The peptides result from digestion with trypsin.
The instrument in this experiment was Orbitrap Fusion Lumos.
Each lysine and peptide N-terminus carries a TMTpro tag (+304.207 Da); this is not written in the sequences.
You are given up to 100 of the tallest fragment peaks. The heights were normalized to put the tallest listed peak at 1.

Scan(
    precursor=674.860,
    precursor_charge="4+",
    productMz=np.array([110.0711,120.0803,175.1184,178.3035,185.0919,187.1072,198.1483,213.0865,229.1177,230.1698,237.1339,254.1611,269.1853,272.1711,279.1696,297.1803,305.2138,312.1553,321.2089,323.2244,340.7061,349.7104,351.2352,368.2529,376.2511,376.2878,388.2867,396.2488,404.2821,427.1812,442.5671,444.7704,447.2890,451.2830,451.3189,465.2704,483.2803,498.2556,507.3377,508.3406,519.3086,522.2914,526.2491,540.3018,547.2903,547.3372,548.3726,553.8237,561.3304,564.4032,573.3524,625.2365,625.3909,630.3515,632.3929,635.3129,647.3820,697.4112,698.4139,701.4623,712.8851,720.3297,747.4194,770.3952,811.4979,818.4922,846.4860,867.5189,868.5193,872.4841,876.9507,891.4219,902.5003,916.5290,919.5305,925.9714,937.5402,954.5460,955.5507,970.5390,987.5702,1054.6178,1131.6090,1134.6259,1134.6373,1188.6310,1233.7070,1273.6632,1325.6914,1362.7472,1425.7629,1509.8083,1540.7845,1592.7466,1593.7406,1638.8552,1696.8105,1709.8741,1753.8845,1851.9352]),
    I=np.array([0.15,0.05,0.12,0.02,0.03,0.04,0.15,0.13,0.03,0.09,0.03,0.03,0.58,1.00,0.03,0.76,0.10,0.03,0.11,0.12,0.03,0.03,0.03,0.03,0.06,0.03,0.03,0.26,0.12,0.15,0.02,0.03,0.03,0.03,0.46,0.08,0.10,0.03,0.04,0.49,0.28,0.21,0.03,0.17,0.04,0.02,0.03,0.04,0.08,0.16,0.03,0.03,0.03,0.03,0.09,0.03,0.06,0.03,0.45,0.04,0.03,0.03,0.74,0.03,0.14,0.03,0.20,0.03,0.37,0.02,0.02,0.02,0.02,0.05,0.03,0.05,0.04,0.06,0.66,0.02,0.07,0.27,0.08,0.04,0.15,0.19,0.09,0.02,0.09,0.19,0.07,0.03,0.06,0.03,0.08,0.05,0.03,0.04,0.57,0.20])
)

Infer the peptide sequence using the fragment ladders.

Precursor record: m/z 674.860 | charge 4+ | neutral mass 2695.411 Da.

From a start of water plus a proton (19.018), the y ions read from the C-terminal end:
y1 451.3189: +432.3011 = K(+304.21)
y2 564.4032: +113.0843 = L/I
y3 701.4623: +137.0591 = H
y? 919.5305: +218.0682 = tentatively A + M(+15.99), or M + S, order unknown
y? 1131.6090: +212.0785 = tentatively D + P, order unknown
y? 1188.6310: +57.0220 = G
y? 1325.6914: +137.0604 = H
y? 1638.8552: +313.1638 = residues left unassigned
y? 1753.8845: +115.0293 = D
Delta (MH+ - last y): 942.53 = residues left unassigned

b series, read from the N-terminus, beginning at a proton (1.007):
b1 404.2821: +403.2748 = V with the terminal +304.21
b2 519.3086: +115.0265 = D
b3 632.3929: +113.0843 = L/I
b4 747.4194: +115.0265 = D
b5 846.4860: +99.0666 = V

Between the cleavages of b 846.4860 and y 1753.8845, by the precursor mass: 97.05 = P

Sequence with mass gaps: VDLDVPD[313.1638 Da]HG[212.0785 Da][218.0682 Da]HLK. Each L may be isoleucine.

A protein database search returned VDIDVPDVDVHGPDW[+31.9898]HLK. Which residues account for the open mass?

313.1638 Da is VDV, whose residues add up to 313.164.
212.0785 Da is PD, whose residues add up to 212.080.
218.0682 Da is W[+31.9898], whose residues add up to 218.069.
Total: 2695.410 Da calculated, 2695.411 Da from the precursor.

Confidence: 90%
Explained peaks: y1 at 451.3189 | y2 at 564.4032 | y3 at 701.4623 | y3^2 at 351.2352 | y4 at 919.5305 | y6 at 1131.6090 | y7 at 1188.6310 | y8 at 1325.6914 | y8^3 at 442.5671 | y9^2 at 712.8851 | y10^2 at 770.3952 | y11 at 1638.8552 | y12 at 1753.8845 | y13^2 at 925.9714 | b1 at 404.2821 | b2 at 519.3086 | b3 at 632.3929 | b4 at 747.4194 | b5 at 846.4860 | y4-NH3 at 902.5003 | a1 at 376.2878 | a5 at 818.4922 | internal DVP at 312.1553 | internal DVPD at 427.1812 | internal PDVDV at 526.2491 | immonium H at 110.0711 | tag ion at 305.2138